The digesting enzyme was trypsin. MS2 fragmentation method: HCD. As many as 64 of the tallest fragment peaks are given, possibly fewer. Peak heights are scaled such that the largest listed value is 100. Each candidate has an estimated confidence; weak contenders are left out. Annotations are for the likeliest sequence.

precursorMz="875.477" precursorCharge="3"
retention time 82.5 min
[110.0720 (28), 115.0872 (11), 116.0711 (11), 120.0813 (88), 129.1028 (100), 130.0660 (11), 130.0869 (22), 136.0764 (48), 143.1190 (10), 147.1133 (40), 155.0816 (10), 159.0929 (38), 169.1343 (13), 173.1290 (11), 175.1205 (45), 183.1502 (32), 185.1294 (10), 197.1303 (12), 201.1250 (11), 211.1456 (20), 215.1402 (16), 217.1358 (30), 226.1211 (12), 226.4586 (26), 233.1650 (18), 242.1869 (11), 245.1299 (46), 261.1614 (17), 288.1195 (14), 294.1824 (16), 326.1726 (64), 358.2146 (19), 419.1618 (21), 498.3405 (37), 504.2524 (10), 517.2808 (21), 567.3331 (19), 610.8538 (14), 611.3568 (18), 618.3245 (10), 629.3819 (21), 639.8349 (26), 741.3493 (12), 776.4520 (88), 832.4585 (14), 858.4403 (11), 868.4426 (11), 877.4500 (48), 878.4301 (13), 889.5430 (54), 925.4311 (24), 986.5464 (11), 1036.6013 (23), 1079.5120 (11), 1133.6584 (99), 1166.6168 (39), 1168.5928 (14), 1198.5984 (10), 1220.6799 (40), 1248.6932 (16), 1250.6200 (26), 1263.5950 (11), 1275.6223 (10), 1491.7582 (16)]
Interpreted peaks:
* 1133.66 = y(9)
* 776.45 = y(6)
* 120.08 = Imm-F
* 326.17 = internal DPL
* 889.54 = y(7)
* 175.12 = y(1)
* 1166.62 = b(12)
* 498.34 = y(4)
* 1036.60 = y(8)
* 629.38 = y(5)
* 517.28 = b(11)-H2O++
* 567.33 = y(9)++
* 358.21 = internal PFL
* 1248.69 = y(10)
* 1491.76 = b(15)
* 288.12 = internal ASE
* 242.19 = b(2)
* 868.44 = b(17)++
Proposed sequence: LKPSPIASEAGDPLDPFLFMPLIR
Reliability: very likely, 90%
Mods: none
Formula: C123H194N28O33S
Monoisotopic mass: 2623.4084 Da
Intensity explained: 41%
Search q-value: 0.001
Precursor neutral mass: 2623.409 Da